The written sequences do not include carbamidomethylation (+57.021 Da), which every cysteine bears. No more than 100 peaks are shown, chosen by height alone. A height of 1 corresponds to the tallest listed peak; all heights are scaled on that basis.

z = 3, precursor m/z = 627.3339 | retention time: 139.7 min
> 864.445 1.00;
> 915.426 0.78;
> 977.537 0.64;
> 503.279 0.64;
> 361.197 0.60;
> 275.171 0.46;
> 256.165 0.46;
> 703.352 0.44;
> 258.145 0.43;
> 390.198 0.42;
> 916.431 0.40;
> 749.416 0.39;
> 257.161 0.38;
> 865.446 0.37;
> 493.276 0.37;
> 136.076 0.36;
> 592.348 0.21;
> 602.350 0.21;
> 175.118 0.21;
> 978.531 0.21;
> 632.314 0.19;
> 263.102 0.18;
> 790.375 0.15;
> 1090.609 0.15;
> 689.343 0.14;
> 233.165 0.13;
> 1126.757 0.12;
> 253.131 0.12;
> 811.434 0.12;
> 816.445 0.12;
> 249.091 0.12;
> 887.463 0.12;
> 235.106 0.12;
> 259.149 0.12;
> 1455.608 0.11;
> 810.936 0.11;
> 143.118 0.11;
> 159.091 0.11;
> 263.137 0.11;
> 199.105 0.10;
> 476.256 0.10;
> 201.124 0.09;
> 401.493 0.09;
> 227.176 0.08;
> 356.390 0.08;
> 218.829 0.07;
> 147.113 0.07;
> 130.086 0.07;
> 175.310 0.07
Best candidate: AALAGGTTM(ox)IIDFVLDQK
Estimated confidence: 0.99
Modified residues: oxidation on M9 | Calculated monoisotopic mass: 1878.9761 Da | Precursor error: +2.0 ppm | Share of listed intensity explained: 53% | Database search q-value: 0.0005 | Taxon: Mytilus edulis
Fragment annotation:
864.445 y7
977.537 y8
503.279 y4
275.171 y2
256.165 b3
258.145 y2-17
390.198 y3
749.416 y6
257.161 y2-18
865.446 y7 isotope
602.350 y5
263.102 int DF
790.375 b9
1090.609 y9
249.091 int TM(ox)
235.106 int DF-28
259.149 y2-17 isotope
227.176 int II
147.113 y1
130.086 y1-17

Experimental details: The sample was prepared from Mytilus edulis. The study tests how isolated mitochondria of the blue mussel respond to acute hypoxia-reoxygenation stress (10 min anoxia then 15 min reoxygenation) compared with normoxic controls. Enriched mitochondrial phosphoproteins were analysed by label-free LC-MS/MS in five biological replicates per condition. Sample details: material: digestive gland mitochondria; extract: phosphoprotein enrichment; treatment: normoxic control. enzyme=trypsin. MS instrument: Q Exactive.